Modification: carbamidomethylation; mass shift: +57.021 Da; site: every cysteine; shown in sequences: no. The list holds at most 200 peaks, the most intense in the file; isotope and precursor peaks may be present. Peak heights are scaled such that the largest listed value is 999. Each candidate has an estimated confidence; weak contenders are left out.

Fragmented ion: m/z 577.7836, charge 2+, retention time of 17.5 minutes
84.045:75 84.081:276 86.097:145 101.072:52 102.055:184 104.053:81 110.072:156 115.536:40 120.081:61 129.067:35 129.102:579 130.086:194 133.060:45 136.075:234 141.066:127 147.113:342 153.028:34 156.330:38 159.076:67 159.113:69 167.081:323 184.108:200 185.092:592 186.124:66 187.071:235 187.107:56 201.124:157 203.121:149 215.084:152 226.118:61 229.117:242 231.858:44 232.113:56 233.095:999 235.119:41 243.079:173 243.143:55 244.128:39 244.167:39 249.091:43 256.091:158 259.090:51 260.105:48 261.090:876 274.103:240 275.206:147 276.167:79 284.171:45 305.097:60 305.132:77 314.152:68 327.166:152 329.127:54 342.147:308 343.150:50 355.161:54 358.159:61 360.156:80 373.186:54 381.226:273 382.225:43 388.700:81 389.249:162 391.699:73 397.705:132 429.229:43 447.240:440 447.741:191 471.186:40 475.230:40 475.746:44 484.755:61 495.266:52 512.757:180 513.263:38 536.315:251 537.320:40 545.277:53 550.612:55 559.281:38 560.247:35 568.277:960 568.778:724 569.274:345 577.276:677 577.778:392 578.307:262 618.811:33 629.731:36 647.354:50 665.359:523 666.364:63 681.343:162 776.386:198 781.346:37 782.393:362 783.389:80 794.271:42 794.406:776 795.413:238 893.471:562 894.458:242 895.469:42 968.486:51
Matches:
1) ADSVTWNPHK (99%)
Mods: none; Calculated mass: 1153.5516 Da; Explained intensity: 21%; Bond coverage: 8 of 9; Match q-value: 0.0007; Protein match: Cysteine sulfinic acid decarboxylase (PSYICH_LOCUS13002, A0A9P0GFD3); Organism: Psylliodes chrysocephalus; Stretches of unproven order: A1-D2
Identified fragments:
129.102,y_1-H2O
577.778,prec^2
782.393,y_6
147.113,y_1
84.081,immonium K-NH3
381.226,y_3
274.103,b_3
187.071,b_2
130.086,y_1-NH3
681.343,y_5
256.091,b_3-H2O
110.072,immonium H
391.699,y_6^2
159.076,a_2
484.755,y_8^2
355.161,b_4-H2O
495.266,y_4
968.486,y_8
284.171,y_2
475.746,y_8-H2O^2
382.225,y_3 iso1
Likely also present: EMVEEFNKK (2+, m/z 577.28): b_2 261.090, y_2 275.206, b_3 360.156, y_3 389.249, y_4 536.315, y_5 665.359, y_6 794.406, y_7 893.471

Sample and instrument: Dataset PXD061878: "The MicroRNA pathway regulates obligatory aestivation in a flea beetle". Derived from Psylliodes chrysocephalus. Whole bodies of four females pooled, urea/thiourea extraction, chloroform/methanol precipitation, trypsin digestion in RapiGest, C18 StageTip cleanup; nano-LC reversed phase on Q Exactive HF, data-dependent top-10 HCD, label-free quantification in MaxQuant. Proteins were cut into peptides with trypsin. Tandem mass spectra were obtained by HCD.